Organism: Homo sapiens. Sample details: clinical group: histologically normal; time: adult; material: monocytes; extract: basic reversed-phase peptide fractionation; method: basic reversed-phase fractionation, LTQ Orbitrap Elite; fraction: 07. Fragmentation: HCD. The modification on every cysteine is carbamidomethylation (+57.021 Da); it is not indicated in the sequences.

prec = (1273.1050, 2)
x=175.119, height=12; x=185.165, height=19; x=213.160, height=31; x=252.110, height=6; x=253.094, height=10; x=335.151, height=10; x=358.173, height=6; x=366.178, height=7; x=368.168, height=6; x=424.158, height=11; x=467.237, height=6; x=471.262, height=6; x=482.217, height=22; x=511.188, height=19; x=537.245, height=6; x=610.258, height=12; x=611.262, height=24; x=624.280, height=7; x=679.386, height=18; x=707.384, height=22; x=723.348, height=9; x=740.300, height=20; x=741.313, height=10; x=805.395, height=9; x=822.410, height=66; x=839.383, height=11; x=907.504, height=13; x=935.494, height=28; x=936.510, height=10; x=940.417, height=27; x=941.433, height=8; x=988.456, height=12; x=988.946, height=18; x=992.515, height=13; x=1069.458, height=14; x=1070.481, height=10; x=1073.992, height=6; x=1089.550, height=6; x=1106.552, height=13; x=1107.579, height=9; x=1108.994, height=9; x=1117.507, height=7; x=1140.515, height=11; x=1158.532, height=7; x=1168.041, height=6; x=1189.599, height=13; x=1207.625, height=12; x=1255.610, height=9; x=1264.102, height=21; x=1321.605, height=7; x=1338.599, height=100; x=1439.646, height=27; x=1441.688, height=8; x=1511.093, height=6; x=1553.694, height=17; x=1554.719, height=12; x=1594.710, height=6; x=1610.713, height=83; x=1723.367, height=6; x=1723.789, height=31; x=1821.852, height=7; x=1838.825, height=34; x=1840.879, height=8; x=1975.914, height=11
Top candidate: VLVSGNHDIGNTPTAETVEEFCR [high]
Modified residues: only the fixed ones
Formula: C107H169N31O39S
Calculated monoisotopic mass: 2544.1915 Da
Matched intensity: 80%
Bond coverage: 19 of 22
Source protein: Serine/threonine-protein phosphatase CPPED1 (CPPED1, Q9BRF8)
Protein positions: 122-144
Observed mass: 2544.195 Da
Peak labels:
ion	m/z
y11+	1338.599
y14+	1610.713
b8+	822.410
y16+	1838.825
y15+	1723.789
b2+	213.160
b9+	935.494
y7+	940.417
y12+	1439.646
y4+	611.262
y3+	482.217
b7+	707.384
prec-H2O++	1264.102
y5+	740.300
a2+	185.165
a7+	679.386
y13+	1553.694
y8+	1069.458
b11+	1106.552
b10+	992.515
b12-H2O+	1189.599
a9+	907.504
y1+	175.119
b12+	1207.625
y17++	988.456
y6+	839.383
int. GNHD	424.158
y17+	1975.914
y9+	1140.515
y2+	335.151
int. HD	253.094
b8-NH3+	805.395
y20-NH3++	1108.994
y21-NH3++	1158.532
y20++	1117.507
int. HDI	366.178
b11-NH3+	1089.550
int. VSGN	358.173
y19++	1073.992
int. NH	252.110